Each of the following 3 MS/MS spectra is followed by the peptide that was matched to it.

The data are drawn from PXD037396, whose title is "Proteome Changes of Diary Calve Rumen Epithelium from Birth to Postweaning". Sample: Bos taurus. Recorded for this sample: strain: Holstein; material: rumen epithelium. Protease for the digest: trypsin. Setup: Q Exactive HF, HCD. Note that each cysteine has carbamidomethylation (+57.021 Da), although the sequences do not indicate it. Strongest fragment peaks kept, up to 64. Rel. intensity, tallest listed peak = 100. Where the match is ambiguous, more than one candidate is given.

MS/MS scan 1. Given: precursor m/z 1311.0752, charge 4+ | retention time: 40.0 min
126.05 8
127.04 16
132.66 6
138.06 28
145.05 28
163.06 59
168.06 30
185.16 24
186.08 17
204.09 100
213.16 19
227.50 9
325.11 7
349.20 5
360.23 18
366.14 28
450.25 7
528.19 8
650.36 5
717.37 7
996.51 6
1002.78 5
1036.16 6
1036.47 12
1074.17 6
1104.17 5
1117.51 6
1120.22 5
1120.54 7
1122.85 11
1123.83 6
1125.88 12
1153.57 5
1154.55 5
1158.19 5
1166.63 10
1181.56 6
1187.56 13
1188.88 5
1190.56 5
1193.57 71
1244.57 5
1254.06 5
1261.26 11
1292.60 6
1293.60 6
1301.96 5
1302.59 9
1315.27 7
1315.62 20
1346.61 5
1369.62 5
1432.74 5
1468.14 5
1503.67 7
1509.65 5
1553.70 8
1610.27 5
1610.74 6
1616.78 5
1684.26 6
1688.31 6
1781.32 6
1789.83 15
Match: VIFITANEANHNSN[Glycan:HexNAc2Hex9]TTTDEHGLAQFSITTTK picked at isotope +1 [fairly confident]
Modifications: an N-glycan of composition HexNAc2Hex9 on N14 | Intensity explained: 55% | Organism: Bos taurus
Fragment ions:
- 138.06: HexNAc fragment oxonium
- 168.06: HexNAc-2H2O oxonium
- 185.16: a2
- 186.08: HexNAc-H2O oxonium
- 204.09: HexNAc oxonium
- 213.16: b2
- 349.20: y3
- 360.23: b3
- 366.14: HexHexNAc oxonium
- 450.25: y4
- 528.19: Hex2HexNAc oxonium
- 650.36: y6
- 1125.88: Y0^3
- 1166.63: y11
- 1181.56: b22-18^2
- 1190.56: b22^2
- 1193.57: Y1^3
- 1244.57: y23^2
- 1261.26: Y2^3
- 1315.27: Y3^3
- 1432.74: y13
- 1688.31: Y0^2
- 1789.83: Y1^2

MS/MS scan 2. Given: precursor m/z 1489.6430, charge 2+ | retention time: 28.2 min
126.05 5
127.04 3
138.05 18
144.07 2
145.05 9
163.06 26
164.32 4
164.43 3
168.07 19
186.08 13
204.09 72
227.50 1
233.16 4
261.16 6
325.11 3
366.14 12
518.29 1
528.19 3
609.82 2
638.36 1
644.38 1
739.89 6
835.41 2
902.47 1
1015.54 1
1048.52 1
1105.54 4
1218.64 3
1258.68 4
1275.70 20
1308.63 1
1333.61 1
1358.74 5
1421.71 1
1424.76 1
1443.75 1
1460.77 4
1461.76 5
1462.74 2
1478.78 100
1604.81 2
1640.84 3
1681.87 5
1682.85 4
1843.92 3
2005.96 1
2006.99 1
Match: IFIGNVN[Glycan:HexNAc2Hex8]NSGLK [fairly confident]
Modifications: an N-glycan of composition HexNAc2Hex8 on N7 | Intensity explained: 73% | Organism: Bos taurus
Fragment ions:
- 138.05: HexNAc fragment oxonium
- 144.07: HexNAc fragment oxonium
- 168.07: HexNAc-2H2O oxonium
- 186.08: HexNAc-H2O oxonium
- 204.09: HexNAc oxonium
- 233.16: a2
- 261.16: b2
- 366.14: HexHexNAc oxonium
- 518.29: y5
- 528.19: Hex2HexNAc oxonium
- 638.36: Y0^2
- 644.38: b6
- 739.89: Y1^2
- 902.47: y9
- 1275.70: Y0
- 1478.78: Y1
- 1681.87: Y2
- 1843.92: Y3
- 2005.96: Y4

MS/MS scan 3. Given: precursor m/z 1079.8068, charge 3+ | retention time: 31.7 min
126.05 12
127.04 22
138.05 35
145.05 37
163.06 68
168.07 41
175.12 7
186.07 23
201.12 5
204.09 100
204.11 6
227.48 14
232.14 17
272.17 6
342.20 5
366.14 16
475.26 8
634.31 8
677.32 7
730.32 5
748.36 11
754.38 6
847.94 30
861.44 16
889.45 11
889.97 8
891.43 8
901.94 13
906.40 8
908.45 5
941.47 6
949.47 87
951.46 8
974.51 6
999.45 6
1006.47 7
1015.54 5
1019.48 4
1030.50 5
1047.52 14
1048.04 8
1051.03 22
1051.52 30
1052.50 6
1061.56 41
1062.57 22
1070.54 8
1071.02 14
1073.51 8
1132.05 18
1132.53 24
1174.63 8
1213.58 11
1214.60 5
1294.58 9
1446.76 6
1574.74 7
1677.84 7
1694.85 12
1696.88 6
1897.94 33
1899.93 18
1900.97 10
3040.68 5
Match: SGVYN[Glycan:HexNAc2Hex7]ISIIASDKDGR picked at isotope +2 [fairly confident]
Modifications: an N-glycan of composition HexNAc2Hex7 on N5 | Intensity explained: 51% | Organism: Bos taurus
Fragment ions:
- 138.05: HexNAc fragment oxonium
- 168.07: HexNAc-2H2O oxonium
- 175.12: y1
- 186.07: HexNAc-H2O oxonium
- 201.12: int IS
- 204.09: HexNAc oxonium
- 232.14: y2
- 366.14: HexHexNAc oxonium
- 475.26: y4
- 634.31: b6
- 677.32: y6
- 748.36: y7
- 847.94: Y0^2
- 861.44: y8
- 949.47: Y1^2
- 974.51: y9
- 1061.56: y10
- 1132.05: Y3^2
- 1174.63: y11
- 1694.85: Y0
- 1897.94: Y1